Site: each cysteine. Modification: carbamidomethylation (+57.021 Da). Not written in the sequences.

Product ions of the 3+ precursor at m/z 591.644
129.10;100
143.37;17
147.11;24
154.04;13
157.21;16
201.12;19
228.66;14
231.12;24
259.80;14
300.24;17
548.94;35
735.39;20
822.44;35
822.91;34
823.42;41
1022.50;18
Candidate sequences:
  KHDIEKAESLFEQAK, 90%
Modifications: none | Observed mass: 1771.910 Da
Ion assignments: y1-H2O 129.10, y14 2+ isotope 823.42, b7 822.44, y14 2+ 822.91, y1 147.11, y6 735.39, y2-NH3 201.12, y9 1022.50

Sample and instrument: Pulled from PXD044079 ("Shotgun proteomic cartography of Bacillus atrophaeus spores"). The origin of the sample is Bacillus atrophaeus ATCC 9372. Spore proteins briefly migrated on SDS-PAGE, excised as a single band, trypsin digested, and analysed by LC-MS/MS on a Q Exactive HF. Recorded for this sample: strain: ATCC 9372; material: spores; extract: SDS-PAGE single band, trypsin digest. Digestion: trypsin. Instrument for these spectra: Q Exactive HF.